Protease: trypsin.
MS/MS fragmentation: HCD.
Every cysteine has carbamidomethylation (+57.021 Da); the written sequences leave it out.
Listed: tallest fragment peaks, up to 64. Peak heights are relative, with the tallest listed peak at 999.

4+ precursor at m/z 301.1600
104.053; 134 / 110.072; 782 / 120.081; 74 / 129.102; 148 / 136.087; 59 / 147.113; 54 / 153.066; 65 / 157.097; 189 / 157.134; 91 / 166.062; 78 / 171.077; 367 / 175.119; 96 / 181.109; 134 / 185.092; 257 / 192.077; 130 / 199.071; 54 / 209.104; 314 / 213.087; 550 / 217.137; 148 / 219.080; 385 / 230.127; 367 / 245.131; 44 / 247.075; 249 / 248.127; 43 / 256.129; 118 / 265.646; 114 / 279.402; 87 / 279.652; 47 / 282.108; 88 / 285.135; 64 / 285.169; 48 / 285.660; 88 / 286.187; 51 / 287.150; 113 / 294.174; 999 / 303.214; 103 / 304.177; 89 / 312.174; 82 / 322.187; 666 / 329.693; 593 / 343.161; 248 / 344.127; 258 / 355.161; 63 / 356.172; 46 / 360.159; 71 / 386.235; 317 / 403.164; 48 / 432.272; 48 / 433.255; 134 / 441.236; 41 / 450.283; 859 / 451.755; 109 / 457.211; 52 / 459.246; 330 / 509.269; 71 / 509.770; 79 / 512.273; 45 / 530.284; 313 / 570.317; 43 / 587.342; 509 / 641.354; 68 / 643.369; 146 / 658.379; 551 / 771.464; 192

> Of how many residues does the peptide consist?
It has 10 residues.

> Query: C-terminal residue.
K (lysine).

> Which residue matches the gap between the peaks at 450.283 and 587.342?
A gap of 137.059 fits histidine (H), residue mass 137.059.

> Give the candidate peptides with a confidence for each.
SPDMLAHFRK (firm, 99%)

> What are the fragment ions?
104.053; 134 imm(M) / 110.072; 782 imm(H) / 120.081; 74 imm(F) / 129.102; 148 y1-H2O / 136.087; 59 unassigned / 147.113; 54 y1 / 153.066; 65 unassigned / 157.097; 189 a2 / 157.134; 91 unassigned / 166.062; 78 unassigned / 171.077; 367 unassigned / 175.119; 96 unassigned / 181.109; 134 int. AH-CO / 185.092; 257 b2 / 192.077; 130 unassigned / 199.071; 54 unassigned / 209.104; 314 int. AH / 213.087; 550 int. PD / 217.137; 148 int. ML-CO / 219.080; 385 int. DM-CO / 230.127; 367 unassigned / 245.131; 44 int. ML / 247.075; 249 int. DM / 248.127; 43 unassigned / 256.129; 118 unassigned / 265.646; 114 unassigned / 279.402; 87 y9⁴⁺ / 279.652; 47 y9⁴⁺+i / 282.108; 88 b3-H2O / 285.135; 64 int. HF / 285.169; 48 unassigned / 285.660; 88 y4-NH3²⁺ / 286.187; 51 y2-NH3 / 287.150; 113 unassigned / 294.174; 999 y4²⁺ / 303.214; 103 y2 / 304.177; 89 int. FR / 312.174; 82 unassigned / 322.187; 666 int. LAH / 329.693; 593 y5²⁺ / 343.161; 248 unassigned / 344.127; 258 int. PDM / 355.161; 63 unassigned / 356.172; 46 int. AHF / 360.159; 71 int. DML / 386.235; 317 y6²⁺ / 403.164; 48 unassigned / 432.272; 48 y3-H2O / 433.255; 134 y3-NH3 / 441.236; 41 int. HFR / 450.283; 859 y3 / 451.755; 109 y7²⁺ / 457.211; 52 int. PDML / 459.246; 330 unassigned / 509.269; 71 y8²⁺ / 509.770; 79 y8²⁺+i / 512.273; 45 int. AHFR / 530.284; 313 unassigned / 570.317; 43 y4-NH3 / 587.342; 509 y4 / 641.354; 68 y5-NH3 / 643.369; 146 unassigned / 658.379; 551 y5 / 771.464; 192 y6